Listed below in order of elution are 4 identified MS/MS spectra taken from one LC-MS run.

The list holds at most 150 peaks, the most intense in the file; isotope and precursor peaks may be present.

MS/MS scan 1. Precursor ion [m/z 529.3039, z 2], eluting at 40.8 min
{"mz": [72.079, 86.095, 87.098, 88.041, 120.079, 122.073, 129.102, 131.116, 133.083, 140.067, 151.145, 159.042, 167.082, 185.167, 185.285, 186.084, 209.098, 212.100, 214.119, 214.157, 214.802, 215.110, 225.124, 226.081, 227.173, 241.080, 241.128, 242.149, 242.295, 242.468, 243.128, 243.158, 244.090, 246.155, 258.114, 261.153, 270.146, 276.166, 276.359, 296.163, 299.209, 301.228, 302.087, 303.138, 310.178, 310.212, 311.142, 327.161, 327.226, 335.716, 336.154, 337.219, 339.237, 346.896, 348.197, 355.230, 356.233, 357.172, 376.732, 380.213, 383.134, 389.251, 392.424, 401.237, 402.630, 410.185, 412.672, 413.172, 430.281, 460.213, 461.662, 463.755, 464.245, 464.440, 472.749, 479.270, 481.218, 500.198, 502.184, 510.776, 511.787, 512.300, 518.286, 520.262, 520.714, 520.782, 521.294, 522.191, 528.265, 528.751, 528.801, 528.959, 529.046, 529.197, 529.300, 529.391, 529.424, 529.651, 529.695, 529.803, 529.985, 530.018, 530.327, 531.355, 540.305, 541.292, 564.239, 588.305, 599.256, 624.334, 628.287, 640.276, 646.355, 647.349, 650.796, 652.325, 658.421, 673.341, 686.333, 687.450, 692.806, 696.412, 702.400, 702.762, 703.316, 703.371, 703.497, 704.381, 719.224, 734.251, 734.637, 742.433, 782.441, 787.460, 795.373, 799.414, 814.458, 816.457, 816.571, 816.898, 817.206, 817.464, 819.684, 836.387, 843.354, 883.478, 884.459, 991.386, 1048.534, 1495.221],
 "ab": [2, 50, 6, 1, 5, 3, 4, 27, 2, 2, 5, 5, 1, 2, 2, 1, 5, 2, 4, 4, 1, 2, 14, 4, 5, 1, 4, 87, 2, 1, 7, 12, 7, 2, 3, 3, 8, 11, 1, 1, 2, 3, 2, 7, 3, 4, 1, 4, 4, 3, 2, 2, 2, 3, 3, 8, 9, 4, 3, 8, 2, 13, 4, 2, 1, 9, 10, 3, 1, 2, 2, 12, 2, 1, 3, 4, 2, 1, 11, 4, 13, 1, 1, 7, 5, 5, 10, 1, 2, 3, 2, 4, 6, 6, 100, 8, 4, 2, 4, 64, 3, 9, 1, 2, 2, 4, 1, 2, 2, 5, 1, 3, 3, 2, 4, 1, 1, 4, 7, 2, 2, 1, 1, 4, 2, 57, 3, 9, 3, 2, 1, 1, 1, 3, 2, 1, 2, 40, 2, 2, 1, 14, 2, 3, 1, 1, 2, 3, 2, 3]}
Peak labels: 276.166 [y2], 389.251 [y3], 518.286 [y4], 646.355 [y5], 703.371 [y6], 816.457 [y7], 242.149 [b2], 355.230 [b3], 540.305 [b5], 782.441 [b7], 883.478 [b8], 463.755 [y8-H2O(2+)], 464.245 [y8-NH3(2+)], 225.124 [b2-NH3], 337.219 [b3-H2O], 652.325 [b6-NH3], 214.157 [a2], 520.782 [parent-NH3(2+)], 529.300 [parent(2+)], 86.095 [imm(L/I)], 87.098 [imm(L/I) 13C]
Candidate sequences:
* LQIGQELTR (confidence 99%)
Molecular formula: C45H80N14O15

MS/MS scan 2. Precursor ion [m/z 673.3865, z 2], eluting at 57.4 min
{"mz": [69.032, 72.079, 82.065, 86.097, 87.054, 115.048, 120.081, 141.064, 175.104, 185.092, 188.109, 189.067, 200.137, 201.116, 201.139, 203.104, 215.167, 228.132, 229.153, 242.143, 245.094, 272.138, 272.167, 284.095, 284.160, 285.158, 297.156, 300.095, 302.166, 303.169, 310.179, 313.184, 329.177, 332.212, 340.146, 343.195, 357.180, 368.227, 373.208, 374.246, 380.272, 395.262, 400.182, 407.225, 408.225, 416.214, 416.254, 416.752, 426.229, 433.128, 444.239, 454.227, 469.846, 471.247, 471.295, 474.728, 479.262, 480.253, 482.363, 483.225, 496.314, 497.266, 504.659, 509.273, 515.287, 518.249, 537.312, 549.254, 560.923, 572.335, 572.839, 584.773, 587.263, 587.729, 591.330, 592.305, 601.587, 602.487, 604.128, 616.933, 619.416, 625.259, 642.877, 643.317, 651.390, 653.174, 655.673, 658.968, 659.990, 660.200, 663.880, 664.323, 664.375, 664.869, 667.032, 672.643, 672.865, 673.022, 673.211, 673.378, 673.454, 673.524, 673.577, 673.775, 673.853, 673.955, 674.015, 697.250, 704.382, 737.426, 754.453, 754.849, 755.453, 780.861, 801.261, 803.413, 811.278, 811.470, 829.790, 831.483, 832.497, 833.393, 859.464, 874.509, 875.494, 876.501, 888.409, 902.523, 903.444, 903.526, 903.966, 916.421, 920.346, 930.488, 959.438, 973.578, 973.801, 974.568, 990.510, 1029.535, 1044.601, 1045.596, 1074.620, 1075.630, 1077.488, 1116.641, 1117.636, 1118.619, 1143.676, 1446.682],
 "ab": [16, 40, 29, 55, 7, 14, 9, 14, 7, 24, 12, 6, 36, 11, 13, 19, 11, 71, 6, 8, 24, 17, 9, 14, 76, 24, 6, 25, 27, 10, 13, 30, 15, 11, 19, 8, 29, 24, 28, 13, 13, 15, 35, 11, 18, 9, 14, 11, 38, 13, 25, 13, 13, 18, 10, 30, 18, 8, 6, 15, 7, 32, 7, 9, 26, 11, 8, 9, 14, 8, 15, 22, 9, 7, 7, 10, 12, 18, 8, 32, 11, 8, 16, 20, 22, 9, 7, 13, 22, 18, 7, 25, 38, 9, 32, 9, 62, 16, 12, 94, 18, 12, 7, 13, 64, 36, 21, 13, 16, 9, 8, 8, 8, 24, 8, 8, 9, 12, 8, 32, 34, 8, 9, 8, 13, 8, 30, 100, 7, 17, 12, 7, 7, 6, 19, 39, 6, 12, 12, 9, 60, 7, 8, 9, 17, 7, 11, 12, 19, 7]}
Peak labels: 310.179 [y2], 407.225 [y3], 831.483 [y7], 416.254 [y7(2+)], 902.523 [y8], 973.578 [y9], 1044.601 [y10], 1143.676 [y11], 572.335 [y11(2+)], 203.104 [b2], 302.166 [b3], 373.208 [b4], 444.239 [b5], 515.287 [b6], 185.092 [b2-H2O], 284.160 [b3-H2O], 426.229 [b5-H2O], 497.266 [b6-H2O], 175.104 [a2], 664.375 [parent-H2O(2+)], 313.184 [internal VAAA], 343.195 [internal TVAA], 395.262 [internal APLL], 72.079 [imm(V)], 86.097 [imm(L/I)], 303.169 [b3 13C], 416.752 [y7(2+) 13C], 903.526 [y8 13C], 1045.596 [y10 13C]
Candidate sequences:
* TTVAAAPLLTPYK (confidence 90%)
Molecular formula: C63H104N14O18

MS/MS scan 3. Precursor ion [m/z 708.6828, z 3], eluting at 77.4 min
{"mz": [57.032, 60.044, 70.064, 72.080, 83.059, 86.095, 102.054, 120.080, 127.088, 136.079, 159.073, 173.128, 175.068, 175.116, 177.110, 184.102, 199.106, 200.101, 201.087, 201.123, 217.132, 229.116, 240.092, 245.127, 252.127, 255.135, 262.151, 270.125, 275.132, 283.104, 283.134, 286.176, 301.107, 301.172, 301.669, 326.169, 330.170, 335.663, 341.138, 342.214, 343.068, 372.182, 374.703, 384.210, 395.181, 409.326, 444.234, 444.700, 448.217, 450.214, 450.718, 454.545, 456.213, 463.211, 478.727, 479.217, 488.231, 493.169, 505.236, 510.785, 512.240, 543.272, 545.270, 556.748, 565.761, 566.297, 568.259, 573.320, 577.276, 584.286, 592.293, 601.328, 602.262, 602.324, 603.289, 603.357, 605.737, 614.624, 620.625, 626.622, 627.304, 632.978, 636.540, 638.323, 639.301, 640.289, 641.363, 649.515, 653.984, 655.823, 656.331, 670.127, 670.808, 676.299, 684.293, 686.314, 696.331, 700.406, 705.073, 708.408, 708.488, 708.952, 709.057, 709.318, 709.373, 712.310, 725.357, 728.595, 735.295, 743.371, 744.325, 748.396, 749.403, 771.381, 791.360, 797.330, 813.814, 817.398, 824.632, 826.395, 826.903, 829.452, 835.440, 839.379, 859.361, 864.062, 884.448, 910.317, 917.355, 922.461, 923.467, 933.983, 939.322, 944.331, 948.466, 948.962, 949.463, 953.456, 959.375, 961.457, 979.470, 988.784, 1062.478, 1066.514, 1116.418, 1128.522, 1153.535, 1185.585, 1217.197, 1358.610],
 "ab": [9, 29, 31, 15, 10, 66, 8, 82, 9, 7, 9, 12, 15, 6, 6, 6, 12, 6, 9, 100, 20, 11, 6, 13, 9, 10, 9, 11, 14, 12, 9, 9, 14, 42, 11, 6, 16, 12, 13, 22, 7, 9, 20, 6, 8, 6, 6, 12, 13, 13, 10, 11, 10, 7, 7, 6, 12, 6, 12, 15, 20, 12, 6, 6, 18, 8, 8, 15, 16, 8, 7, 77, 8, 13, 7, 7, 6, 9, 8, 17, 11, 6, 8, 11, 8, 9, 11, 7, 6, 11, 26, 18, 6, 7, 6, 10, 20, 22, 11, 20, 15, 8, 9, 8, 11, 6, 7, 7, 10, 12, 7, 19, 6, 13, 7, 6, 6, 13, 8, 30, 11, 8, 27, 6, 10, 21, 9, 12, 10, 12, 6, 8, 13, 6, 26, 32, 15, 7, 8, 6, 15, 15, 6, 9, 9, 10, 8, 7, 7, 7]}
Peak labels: 175.116 [y1], 262.151 [y2], 601.328 [y5], 301.172 [y5(2+)], 748.396 [y6], 374.703 [y6(2+)], 835.440 [y7], 922.461 [y8], 979.470 [y9], 1066.514 [y10], 1153.535 [y11], 577.276 [y11(2+)], 826.395 [y16(2+)], 948.466 [y18(2+)], 229.116 [b2], 326.169 [b3], 771.381 [b7], 884.448 [b8], 245.127 [y2-NH3], 961.457 [y9-H2O], 817.398 [y16-H2O(2+)], 953.456 [b9-H2O], 1128.522 [b11-NH3], 1358.610 [b14-H2O], 201.123 [a2], 743.371 [a7], 60.044 [imm(S)], 70.064 [imm(P)], 86.095 [imm(L/I)], 102.054 [imm(E)], 120.080 [imm(F)], 749.403 [y6 13C], 826.903 [y16(2+) 13C], 923.467 [y8 13C], 948.962 [y18(2+) 13C], 949.463 [y18(2+) 13C2]
Candidate sequences:
* DIPFPNSLSSSGSSFPELSR (confidence 99%)
Molecular formula: C93H142N24O33

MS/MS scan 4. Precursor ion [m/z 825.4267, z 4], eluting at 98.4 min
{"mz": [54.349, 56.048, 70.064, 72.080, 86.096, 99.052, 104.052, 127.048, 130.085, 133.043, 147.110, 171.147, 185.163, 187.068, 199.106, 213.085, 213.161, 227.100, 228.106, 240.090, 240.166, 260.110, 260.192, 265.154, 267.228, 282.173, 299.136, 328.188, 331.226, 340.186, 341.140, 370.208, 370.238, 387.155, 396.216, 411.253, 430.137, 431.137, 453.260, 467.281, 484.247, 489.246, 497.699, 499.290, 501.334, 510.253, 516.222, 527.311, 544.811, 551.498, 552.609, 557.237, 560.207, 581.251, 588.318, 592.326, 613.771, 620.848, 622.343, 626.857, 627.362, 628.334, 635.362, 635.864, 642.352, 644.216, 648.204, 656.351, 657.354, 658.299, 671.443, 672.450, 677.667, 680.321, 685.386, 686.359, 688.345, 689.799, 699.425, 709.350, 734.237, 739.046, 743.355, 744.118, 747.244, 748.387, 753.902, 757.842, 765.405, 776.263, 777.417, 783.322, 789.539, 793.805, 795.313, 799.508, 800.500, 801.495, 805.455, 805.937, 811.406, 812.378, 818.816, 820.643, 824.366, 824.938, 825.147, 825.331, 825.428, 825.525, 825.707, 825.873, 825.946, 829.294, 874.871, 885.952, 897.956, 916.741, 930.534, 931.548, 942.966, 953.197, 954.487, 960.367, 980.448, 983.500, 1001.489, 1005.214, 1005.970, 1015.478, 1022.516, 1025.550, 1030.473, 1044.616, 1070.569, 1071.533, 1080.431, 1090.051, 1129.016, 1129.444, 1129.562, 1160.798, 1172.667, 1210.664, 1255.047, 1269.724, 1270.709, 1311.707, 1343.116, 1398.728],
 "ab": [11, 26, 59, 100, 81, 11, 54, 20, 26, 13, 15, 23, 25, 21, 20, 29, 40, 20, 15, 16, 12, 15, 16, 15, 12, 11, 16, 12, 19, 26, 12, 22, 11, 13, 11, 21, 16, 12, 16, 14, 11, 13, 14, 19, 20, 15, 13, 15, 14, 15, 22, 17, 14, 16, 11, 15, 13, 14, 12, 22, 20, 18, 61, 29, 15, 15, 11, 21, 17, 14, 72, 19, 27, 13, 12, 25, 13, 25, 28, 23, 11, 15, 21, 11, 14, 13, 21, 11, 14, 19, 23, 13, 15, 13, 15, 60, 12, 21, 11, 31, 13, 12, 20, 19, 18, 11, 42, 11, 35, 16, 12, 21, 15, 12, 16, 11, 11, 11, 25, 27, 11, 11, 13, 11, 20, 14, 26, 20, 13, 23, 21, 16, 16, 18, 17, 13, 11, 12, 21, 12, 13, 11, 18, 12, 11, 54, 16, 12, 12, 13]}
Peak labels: 147.110 [y1], 260.192 [y2], 331.226 [y3], 501.334 [y5], 671.443 [y7], 799.508 [y8], 930.534 [y9], 1172.667 [y11], 1269.724 [y12], 635.362 [y12(2+)], 213.161 [b2], 1070.569 [b10], 592.326 [b11(2+)], 620.848 [b12(2+)], 1311.707 [b13], 656.351 [b13(2+)], 1398.728 [b14], 765.405 [b15(2+)], 1015.478 [b20(2+)], 1343.116 [b26(2+)], 130.085 [y1-NH3], 626.857 [y12-NH3(2+)], 954.487 [b9-NH3], 185.163 [a2], 340.186 [internal PEI], 370.208 [internal QGIA], 430.137 [internal C[Carbamidomethyl]GPD], 70.064 [imm(P)], 72.080 [imm(V)], 86.096 [imm(L/I)], 104.052 [imm(M)], 133.043 [imm(C(cam))], 627.362 [y12-NH3(2+) 13C], 635.864 [y12(2+) 13C], 672.450 [y7 13C]
Candidate sequences:
* LVVDAETDKVLGASMC[Carbamidomethyl]GPDAPEIMQGIAVALK (confidence 90%)
Molecular formula: C142H240N36O47S3

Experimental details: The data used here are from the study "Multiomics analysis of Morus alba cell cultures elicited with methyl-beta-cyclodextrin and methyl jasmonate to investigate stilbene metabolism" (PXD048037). The sample material stems from Morus alba. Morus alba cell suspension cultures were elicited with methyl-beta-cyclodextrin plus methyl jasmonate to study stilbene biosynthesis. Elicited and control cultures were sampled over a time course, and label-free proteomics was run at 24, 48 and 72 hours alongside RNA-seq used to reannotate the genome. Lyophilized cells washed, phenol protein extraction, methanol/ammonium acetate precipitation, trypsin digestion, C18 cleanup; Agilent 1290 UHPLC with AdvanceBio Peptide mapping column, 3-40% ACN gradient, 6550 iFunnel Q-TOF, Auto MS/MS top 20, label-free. Experimental condition: material: suspension culture cells; extract: total protein, phenol extraction, tryptic digest. The sample was digested using trypsin. Which instrument and fragmentation? 6550 iFunnel Q-TOF LC/MS and CID.